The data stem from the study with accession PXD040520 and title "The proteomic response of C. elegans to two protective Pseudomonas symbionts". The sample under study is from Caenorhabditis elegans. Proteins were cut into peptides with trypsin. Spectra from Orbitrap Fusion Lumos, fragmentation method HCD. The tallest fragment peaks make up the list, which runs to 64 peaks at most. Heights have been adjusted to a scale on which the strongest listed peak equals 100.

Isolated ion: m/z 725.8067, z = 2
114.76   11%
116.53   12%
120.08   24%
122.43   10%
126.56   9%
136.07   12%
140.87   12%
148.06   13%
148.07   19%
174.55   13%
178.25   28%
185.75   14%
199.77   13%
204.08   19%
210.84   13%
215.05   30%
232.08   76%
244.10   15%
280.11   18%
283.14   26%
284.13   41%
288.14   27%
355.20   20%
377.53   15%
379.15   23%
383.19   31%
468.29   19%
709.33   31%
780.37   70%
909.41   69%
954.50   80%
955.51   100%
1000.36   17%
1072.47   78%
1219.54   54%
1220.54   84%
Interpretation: AC[+57.0215]FYEANEQYR
ID confidence: very high
Formula: C63H87N17O21S; Monoisotopic mass: 1449.5983 Da; Precursor error: +0.4 ppm; Intensity explained: 40%; Backbone bonds with an ion: 5 of 10; Source protein: NADH dehydrogenase [ubiquinone] 1 beta subcomplex subunit 10 (ndub-10, Q93831); Protein's organism: Caenorhabditis elegans; Observed mass: 1449.599 Da; Order not fixed by the main ion series: A1-C2, N7-R11
Ion assignments:
* 1072.47 = y(8)
* 232.08 = b(2)
* 780.37 = y(6)
* 909.41 = y(7)
* 1219.54 = y(9)
* 709.33 = y(5)
* 120.08 = F immonium
* 379.15 = b(3)
* 204.08 = a(2)
* 136.07 = Y immonium